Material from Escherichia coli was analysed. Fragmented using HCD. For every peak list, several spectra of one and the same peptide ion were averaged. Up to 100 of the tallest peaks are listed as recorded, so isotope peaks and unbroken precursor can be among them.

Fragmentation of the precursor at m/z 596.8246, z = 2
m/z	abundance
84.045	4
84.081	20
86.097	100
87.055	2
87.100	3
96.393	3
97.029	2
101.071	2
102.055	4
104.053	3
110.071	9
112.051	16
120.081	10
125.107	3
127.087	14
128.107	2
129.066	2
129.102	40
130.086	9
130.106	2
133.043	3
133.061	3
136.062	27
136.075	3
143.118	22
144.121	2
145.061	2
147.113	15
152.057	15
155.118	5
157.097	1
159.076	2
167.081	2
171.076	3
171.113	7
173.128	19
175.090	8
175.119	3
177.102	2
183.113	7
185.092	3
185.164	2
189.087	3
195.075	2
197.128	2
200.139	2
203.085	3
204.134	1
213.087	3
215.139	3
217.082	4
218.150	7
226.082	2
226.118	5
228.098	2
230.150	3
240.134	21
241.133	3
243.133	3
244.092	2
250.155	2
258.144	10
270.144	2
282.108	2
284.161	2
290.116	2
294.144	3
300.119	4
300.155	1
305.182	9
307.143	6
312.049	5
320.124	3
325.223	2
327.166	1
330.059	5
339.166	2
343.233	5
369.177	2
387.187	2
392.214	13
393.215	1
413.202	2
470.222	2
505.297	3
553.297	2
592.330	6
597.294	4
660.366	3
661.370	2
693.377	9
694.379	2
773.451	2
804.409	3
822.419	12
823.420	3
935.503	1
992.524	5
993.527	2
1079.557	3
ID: LSGIETSISSAK, probability 99%
Mods: none
Theoretical neutral mass: 1191.6347 Da
Order not fixed by the main ion series: none
Fragment matches: imm. L/I (86.10) | y1-H2O (129.10) | int. GI-CO (143.12) | b3-H2O (240.13) | imm. K-NH3 (84.08) | a2 (173.13) | y1 (147.11) | y4 (392.21) | y8 (822.42) | b3 (258.14) | y7 (693.38) | y1-NH3 (130.09) | y3 (305.18) | b2-H2O (183.11) | int. GI (171.11) | y2 (218.15) | y6 (592.33) | y10 (992.52) | imm. E (102.06) | imm. E-H2O (84.05) | y5 (505.30) | imm. L/I+i (87.10) | int. TS (189.09) | y8-H2O (804.41) | y8+i (823.42) | y11 (1079.56) | int. TS-H2O (171.08) | a3 (230.15) | int. IE (243.13) | int. IE-CO (215.14) | b3-H2O+i (241.13) | y7+i (694.38) | y10+i (993.53) | int. SG (145.06) | int. SGIE (387.19) | y2-H2O (200.14) | int. SA (159.08) | y1-H2O+i (130.11) | int. GI-CO+i (144.12) | int. GIE (300.16) | y9 (935.50) | y4+i (393.22)